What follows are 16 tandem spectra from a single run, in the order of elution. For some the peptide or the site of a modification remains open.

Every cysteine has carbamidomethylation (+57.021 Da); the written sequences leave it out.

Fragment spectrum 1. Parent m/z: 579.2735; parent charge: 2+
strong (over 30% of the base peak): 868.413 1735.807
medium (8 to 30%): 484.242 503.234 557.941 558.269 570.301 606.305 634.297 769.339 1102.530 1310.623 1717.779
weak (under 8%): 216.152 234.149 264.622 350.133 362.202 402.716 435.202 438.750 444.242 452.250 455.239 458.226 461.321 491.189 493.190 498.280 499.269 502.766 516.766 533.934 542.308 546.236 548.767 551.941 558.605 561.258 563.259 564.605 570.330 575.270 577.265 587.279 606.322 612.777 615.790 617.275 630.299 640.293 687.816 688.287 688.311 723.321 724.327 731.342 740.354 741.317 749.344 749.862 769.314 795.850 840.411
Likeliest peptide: no confident match

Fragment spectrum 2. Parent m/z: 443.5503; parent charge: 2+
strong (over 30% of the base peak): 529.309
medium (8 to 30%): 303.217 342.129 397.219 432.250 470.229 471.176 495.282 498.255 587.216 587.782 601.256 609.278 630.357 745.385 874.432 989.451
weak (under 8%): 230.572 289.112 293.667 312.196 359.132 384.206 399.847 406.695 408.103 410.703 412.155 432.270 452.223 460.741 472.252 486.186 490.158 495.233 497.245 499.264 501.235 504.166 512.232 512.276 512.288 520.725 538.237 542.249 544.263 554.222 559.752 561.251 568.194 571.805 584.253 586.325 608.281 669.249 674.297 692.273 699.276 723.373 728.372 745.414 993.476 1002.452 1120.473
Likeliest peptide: none found

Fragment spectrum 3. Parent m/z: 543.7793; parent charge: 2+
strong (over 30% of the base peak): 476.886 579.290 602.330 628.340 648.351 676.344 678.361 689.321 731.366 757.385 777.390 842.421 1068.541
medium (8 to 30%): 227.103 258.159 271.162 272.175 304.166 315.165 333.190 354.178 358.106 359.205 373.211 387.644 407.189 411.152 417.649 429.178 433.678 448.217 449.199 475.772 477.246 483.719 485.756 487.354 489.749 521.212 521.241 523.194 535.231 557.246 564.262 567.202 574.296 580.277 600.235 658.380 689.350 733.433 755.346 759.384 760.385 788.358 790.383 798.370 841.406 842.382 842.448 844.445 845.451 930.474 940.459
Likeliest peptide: REIGGYTYK, moderate, 75%
Fragment matches:
m/z 258.159: a2
m/z 574.296: y4
m/z 648.351: a6
m/z 676.344: b6
m/z 759.384: b7-18
m/z 777.390: b7
m/z 930.474: y8
m/z 940.459: b8

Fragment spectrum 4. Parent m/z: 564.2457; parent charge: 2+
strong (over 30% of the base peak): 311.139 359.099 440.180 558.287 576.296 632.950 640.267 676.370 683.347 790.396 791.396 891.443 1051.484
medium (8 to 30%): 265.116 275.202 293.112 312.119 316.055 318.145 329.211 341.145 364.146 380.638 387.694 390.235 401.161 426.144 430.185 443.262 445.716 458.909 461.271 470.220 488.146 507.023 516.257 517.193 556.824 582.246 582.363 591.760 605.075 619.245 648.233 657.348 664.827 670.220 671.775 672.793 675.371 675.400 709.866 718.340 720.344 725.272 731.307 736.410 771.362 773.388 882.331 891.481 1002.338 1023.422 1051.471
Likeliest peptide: no confident match

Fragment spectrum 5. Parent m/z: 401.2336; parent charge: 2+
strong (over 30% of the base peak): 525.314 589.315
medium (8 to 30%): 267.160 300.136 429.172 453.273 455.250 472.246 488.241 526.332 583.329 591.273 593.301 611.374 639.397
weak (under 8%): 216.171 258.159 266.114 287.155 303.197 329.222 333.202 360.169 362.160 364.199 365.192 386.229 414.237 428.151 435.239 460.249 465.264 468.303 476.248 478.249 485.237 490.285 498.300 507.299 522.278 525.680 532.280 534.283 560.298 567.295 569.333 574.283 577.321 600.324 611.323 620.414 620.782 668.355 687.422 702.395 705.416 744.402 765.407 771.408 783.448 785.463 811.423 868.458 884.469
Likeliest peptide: VIGPLM(ox)R, low, 50%
Fragment matches:
m/z 435.239: y3
m/z 525.314: y5-64
m/z 589.315: y5
m/z 702.395: y6

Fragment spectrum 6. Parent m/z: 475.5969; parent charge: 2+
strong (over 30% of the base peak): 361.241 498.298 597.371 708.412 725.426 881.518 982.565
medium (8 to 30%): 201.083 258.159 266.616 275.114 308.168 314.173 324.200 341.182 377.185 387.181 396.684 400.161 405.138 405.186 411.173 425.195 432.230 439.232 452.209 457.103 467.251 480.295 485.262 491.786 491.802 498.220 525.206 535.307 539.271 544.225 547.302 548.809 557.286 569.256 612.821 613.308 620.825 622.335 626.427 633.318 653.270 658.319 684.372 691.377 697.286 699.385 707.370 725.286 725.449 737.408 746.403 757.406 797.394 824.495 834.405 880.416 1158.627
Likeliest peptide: unidentified

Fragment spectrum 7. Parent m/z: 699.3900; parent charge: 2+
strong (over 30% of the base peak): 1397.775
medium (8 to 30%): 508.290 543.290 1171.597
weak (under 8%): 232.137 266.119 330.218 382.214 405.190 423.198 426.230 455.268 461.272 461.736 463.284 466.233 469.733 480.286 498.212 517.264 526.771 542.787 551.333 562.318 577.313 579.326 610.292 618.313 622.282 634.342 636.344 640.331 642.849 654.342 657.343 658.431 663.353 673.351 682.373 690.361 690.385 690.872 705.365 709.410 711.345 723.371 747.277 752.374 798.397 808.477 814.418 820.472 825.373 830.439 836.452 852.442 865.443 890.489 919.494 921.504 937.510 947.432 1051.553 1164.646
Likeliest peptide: unknown

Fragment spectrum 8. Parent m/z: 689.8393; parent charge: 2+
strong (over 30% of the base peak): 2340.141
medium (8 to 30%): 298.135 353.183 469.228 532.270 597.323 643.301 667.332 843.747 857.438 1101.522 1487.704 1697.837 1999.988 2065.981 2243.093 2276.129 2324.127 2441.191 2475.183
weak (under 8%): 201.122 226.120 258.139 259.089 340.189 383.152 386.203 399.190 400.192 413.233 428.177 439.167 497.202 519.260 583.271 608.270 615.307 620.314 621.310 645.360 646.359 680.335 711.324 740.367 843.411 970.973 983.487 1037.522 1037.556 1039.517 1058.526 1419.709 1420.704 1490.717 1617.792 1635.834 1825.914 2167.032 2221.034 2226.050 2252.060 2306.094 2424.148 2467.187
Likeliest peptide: no peptide assigned

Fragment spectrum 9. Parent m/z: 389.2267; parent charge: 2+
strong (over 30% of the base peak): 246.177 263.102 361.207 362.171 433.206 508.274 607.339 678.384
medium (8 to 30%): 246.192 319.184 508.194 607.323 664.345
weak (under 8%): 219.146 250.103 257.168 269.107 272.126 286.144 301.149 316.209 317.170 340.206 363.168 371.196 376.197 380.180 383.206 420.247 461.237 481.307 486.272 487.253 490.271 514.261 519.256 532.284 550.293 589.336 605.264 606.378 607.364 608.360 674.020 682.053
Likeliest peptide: VAVFDVK, high, 85%
Chemical formula: C37H60N8O10 | Calculated mass: 776.4432 Da | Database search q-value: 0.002 | Protein: Uncharacterized protein C962.01 (SPCC962.01, O14065) | Residues whose order the peaks leave open: V6-K7
Fragment matches:
m/z 246.177: y2
m/z 263.102: int FD
m/z 361.207: y3
m/z 362.171: int VFD
m/z 433.206: int AVFD
m/z 461.237: int VFDV
m/z 490.271: y4-18
m/z 508.274: y4
m/z 514.261: b5-18
m/z 532.284: b5
m/z 589.336: y5-18
m/z 607.339: y5
m/z 678.384: y6

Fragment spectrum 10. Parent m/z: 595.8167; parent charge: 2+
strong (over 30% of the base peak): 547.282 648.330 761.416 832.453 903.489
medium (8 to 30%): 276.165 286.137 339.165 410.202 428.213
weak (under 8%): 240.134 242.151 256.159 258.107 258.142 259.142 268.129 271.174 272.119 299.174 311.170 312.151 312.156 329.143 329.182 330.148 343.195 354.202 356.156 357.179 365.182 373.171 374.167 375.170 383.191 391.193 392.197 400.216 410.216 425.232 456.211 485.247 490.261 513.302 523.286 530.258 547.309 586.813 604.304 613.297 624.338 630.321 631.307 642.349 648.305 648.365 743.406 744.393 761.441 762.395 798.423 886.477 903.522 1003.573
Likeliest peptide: ETKIQTVDTR, very low, 25%
Fragment matches:
m/z 259.142: y2-17
m/z 276.165: y2
m/z 374.167: y3-17
m/z 391.193: y3
m/z 490.261: y4
m/z 586.813: precursor-18^2+
m/z 832.453: y7

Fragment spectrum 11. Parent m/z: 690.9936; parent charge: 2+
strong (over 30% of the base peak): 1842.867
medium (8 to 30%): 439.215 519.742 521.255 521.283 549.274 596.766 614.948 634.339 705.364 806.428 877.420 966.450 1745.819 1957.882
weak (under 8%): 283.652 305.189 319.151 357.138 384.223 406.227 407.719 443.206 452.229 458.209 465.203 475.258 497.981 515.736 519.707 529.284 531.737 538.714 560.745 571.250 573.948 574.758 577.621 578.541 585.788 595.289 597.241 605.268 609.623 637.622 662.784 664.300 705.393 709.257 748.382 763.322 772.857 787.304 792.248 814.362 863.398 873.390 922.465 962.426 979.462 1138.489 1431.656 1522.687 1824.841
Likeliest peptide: none found

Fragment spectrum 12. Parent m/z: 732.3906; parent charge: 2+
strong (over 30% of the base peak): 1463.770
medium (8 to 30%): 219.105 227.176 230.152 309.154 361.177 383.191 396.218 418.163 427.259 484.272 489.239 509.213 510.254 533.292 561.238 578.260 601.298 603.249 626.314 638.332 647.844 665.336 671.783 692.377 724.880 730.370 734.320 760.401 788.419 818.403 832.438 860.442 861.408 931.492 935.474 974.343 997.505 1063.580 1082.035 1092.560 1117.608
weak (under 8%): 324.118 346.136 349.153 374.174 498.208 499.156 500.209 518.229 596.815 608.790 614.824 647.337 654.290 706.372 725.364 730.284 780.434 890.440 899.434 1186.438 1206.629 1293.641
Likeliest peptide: VATEKDFLDAVQK, high, 90%
Chemical formula: C65H106N16O22 | Calculated mass: 1462.7668 Da | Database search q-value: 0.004 | Protein: 26S proteasome regulatory subunit 7 homolog (rpt1, O42931) | Residues whose order the peaks leave open: V1-A2, D6-D9, A10-K13
Fragment matches:
m/z 383.191: b4-18
m/z 510.254: b9^2+
m/z 596.815: y10^2+
m/z 626.314: b6-18
m/z 638.332: y11-18^2+
m/z 647.337: y11^2+
m/z 935.474: y8
m/z 1063.580: y9
m/z 1463.770: precursor

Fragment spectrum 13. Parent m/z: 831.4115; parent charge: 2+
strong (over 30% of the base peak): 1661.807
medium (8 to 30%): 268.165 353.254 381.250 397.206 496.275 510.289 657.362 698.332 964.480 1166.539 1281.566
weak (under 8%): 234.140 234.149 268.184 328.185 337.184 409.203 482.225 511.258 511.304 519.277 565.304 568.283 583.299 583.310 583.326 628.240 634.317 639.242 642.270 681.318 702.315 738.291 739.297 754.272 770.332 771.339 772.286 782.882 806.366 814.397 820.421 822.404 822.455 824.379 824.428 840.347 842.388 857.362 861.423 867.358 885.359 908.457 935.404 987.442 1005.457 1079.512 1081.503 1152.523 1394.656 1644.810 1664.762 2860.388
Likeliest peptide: none found

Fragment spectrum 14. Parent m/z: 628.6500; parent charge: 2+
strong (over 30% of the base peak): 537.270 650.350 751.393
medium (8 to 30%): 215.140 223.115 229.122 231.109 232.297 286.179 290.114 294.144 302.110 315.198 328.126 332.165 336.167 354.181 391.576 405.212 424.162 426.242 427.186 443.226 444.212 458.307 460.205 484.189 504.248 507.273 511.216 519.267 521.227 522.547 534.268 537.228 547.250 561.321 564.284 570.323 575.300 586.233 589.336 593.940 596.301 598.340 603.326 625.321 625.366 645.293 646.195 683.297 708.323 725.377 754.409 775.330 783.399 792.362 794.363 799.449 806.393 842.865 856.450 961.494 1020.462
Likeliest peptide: unknown

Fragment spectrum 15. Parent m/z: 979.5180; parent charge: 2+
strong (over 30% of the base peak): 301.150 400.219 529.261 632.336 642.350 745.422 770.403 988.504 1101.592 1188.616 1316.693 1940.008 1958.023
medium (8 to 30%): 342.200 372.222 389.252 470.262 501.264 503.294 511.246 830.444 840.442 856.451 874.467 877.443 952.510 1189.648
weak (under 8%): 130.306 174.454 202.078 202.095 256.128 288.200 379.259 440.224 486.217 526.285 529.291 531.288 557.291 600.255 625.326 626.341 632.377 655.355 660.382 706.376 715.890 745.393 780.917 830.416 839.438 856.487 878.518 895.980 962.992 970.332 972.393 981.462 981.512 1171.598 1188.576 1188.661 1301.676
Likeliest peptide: no peptide assigned

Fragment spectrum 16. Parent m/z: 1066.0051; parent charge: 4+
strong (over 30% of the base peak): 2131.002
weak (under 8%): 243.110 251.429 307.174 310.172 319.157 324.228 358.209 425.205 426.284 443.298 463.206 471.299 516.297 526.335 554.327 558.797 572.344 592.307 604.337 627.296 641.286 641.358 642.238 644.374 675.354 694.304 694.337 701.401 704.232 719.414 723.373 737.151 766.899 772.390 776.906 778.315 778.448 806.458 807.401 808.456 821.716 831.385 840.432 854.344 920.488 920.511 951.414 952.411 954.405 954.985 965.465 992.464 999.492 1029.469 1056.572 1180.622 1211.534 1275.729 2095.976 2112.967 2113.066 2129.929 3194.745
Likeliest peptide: no confident match
A peptide near this m/z would explain some peaks: FPLITFSNPYPGENEDYK [z=2] - y3 425.205, b4 471.299, b5 572.344, b6 719.414, b8 920.488

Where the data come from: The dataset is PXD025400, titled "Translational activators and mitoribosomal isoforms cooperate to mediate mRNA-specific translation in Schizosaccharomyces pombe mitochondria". Derived from Schizosaccharomyces pombe 927. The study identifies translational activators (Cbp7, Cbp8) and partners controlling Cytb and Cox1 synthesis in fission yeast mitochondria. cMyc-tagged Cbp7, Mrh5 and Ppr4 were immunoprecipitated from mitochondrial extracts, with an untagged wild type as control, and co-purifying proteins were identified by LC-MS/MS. Sample details: material: mitochondria; extract: anti-cMyc immunoprecipitate. Proteins were digested with trypsin. Spectra from timsTOF Pro.